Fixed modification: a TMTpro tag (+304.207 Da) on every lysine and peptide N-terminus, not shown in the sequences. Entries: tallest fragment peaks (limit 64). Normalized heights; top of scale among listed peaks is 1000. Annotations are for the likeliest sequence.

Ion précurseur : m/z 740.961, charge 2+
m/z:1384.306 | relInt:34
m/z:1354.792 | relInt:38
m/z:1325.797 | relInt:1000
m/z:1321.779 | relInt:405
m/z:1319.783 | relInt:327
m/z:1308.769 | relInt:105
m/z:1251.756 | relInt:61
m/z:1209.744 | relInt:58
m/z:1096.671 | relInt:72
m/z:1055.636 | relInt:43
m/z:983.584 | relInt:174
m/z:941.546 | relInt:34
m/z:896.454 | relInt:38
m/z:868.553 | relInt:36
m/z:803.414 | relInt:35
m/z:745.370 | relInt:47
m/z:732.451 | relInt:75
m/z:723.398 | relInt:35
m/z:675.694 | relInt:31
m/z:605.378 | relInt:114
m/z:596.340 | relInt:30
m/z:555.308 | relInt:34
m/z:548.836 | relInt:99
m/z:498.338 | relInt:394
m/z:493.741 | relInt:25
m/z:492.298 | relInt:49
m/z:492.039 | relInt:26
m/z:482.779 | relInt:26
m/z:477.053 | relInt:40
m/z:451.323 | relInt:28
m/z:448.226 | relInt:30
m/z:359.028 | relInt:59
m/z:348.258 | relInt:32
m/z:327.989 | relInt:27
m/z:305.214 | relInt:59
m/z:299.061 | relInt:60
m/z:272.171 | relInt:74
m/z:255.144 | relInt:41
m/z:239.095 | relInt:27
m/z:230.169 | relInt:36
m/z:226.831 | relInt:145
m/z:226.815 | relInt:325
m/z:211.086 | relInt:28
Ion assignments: 272.171 y2 | 498.338 y4 | 868.553 b2 | 983.584 b3 | 1096.671 b4 | 548.836 b4 2+ | 1209.744 b5 | 605.378 b5 2+ | 255.144 y2-NH3 | 596.340 y5-NH3 | 732.451 prec-NH3 2+ | 305.214 tag ion
Proposed peptide: MKDLIPR (confidence 0.75)

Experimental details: Protein digestion was performed with trypsin. The mass spectrometer was Orbitrap Fusion Lumos.